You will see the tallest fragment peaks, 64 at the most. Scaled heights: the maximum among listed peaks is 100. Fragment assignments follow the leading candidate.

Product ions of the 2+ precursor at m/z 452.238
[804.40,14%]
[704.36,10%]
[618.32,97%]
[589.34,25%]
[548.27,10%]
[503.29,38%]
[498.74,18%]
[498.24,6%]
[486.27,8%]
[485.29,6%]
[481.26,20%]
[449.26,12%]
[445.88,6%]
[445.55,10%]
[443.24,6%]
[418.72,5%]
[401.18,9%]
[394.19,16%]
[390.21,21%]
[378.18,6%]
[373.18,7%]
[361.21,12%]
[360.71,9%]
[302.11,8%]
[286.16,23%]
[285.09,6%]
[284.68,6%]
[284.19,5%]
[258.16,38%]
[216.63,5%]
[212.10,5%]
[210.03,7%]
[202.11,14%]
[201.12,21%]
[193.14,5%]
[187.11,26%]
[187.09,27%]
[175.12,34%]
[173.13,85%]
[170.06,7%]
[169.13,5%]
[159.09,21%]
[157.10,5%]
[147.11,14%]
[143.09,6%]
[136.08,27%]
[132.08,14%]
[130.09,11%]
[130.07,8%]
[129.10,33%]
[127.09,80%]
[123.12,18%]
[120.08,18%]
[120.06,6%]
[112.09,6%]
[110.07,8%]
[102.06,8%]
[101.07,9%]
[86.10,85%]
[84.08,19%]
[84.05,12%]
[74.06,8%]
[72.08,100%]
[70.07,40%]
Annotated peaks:
175.12 y1 +R
390.21 y3 +SQ
503.29 y4 +I
618.32 y5 +D
804.40 y6 +W
286.16 b2 +VW
401.18 b3 +D
485.29 y4-H2O
486.27 y4-NH3
394.19 y6-NH3^2
258.16 a2
373.18 a3
443.24 p-H2O^2
173.13 internal IS-CO
201.12 internal IS
302.11 internal WD
72.08 imm V
84.05 imm Q-NH3
86.10 imm L/I
101.07 imm Q
112.09 imm R-NH3
159.09 imm W
ID: VWDISQR, almost certain
PTMs: none
Calculated mass: 902.4610 Da
Cleavages seen: 5 of 6
Observed mass: 902.461 Da

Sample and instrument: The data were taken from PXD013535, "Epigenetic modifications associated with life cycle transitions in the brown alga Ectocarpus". Source organism: Ectocarpus siliculosus. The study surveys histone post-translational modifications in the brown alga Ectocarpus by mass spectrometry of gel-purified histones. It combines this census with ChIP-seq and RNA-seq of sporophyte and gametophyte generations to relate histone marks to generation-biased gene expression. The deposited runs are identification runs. The sample: strain: Ec32; material: histones from isolated nuclei; extract: acid-extracted histones, SDS-PAGE gel band, protease digest. Digested with trypsin. Fragment spectra were generated by HCD and measured on Q Exactive HF-X.